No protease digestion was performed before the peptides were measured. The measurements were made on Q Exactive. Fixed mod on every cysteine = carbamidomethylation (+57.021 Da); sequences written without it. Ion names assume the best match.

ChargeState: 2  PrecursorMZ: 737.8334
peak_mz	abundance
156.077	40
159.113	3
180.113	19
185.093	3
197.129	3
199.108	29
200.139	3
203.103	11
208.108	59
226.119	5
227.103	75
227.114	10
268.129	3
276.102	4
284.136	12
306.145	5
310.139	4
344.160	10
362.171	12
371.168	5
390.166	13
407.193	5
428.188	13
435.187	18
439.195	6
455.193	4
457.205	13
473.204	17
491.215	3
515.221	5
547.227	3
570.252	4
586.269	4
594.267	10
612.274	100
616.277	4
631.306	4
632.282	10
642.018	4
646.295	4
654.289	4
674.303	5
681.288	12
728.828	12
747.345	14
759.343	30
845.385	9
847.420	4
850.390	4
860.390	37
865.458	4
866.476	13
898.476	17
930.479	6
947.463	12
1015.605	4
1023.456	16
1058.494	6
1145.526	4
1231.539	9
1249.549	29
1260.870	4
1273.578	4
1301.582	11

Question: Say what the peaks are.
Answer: 156.077 (y1); 227.114 (y2); 284.136 (y3); 371.168 (y4); 428.188 (y5); 515.221 (y6); 612.274 (y7); 759.343 (y8); 860.390 (y9); 1023.456 (y10); 1249.549 (y12); 226.119 (b2); 594.267 (y7-H2O); 616.277 (y12-H2O 2+); 208.108 (b2-H2O); 306.145 (b3-NH3); 435.187 (b4-NH3); 845.385 (b7-H2O); 1301.582 (b13-H2O); 728.828 (p-H2O 2+); 185.093 (internal PS); 199.108 (internal PE-CO); 227.103 (internal PE); 390.166 (internal PEY); 457.205 (internal PSGSGA); 491.215 (internal PEYT)

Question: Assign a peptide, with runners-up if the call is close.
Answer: QPPEYTFPSGSGAH
Match confidence: 99%

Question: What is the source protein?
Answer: Phosphatidylinositol 4-kinase type 2-alpha (Pi4k2a, Q2TBE6, Mus musculus), residues 14 to 27.